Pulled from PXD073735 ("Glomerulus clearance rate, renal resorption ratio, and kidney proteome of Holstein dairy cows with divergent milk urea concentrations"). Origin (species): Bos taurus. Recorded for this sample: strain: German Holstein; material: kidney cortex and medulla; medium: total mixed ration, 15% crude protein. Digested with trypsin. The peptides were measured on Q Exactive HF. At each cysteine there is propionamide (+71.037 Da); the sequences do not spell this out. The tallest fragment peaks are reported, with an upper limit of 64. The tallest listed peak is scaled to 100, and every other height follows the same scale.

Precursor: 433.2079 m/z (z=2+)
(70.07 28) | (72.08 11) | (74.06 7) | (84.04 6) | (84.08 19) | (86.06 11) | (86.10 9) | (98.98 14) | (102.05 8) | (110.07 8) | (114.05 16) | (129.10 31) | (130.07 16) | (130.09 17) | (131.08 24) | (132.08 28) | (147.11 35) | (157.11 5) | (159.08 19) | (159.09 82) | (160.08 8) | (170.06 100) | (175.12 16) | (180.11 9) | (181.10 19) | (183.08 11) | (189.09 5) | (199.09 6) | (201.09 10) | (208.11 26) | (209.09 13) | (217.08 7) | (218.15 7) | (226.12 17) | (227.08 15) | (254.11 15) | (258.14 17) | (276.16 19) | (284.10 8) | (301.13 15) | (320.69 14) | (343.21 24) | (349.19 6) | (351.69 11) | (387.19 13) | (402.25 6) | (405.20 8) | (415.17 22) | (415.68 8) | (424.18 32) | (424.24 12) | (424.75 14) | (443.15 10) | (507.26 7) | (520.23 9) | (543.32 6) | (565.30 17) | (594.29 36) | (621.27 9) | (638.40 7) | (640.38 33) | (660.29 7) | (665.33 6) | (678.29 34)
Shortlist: {"(+42.01)-ASASGTMAK": 0.99}
PTMs: acetylation on the N-terminus
Elemental formula: C34H60N10O14S
Theoretical neutral mass: 864.4011 Da
Precursor mass error: +0.1 ppm
Explained intensity: 21%
Cleavages seen: 7 of 8
Residues whose order the peaks leave open: G5-T6
Interpreted peaks:
(70.07 28) = n/a | (72.08 11) = n/a | (74.06 7) = T immonium | (84.04 6) = n/a | (84.08 19) = K-NH3 immonium | (86.06 11) = a1 | (86.10 9) = n/a | (98.98 14) = n/a | (102.05 8) = n/a | (110.07 8) = n/a | (114.05 16) = b1 | (129.10 31) = y1-H2O | (130.07 16) = n/a | (130.09 17) = y1-NH3 | (131.08 24) = n/a | (132.08 28) = n/a | (147.11 35) = y1 | (157.11 5) = n/a | (159.08 19) = n/a | (159.09 82) = n/a | (160.08 8) = n/a | (170.06 100) = n/a | (175.12 16) = n/a | (180.11 9) = n/a | (181.10 19) = n/a | (183.08 11) = b2-H2O | (189.09 5) = n/a | (199.09 6) = n/a | (201.09 10) = b2 | (208.11 26) = n/a | (209.09 13) = n/a | (217.08 7) = n/a | (218.15 7) = y2 | (226.12 17) = n/a | (227.08 15) = n/a | (254.11 15) = b3-H2O | (258.14 17) = n/a | (276.16 19) = n/a | (284.10 8) = n/a | (301.13 15) = n/a | (320.69 14) = n/a | (343.21 24) = n/a | (349.19 6) = y3 | (351.69 11) = n/a | (387.19 13) = n/a | (402.25 6) = n/a | (405.20 8) = n/a | (415.17 22) = n/a | (415.68 8) = n/a | (424.18 32) = n/a | (424.24 12) = n/a | (424.75 14) = n/a | (443.15 10) = n/a | (507.26 7) = y5 | (520.23 9) = n/a | (543.32 6) = n/a | (565.30 17) = n/a | (594.29 36) = y6 | (621.27 9) = n/a | (638.40 7) = n/a | (640.38 33) = n/a | (660.29 7) = n/a | (665.33 6) = y7 | (678.29 34) = n/a
Probably co-isolated: WGTDEEK [z=2] - y2 276.16, y3 405.20, y4 520.23, y5 621.27, y6 678.29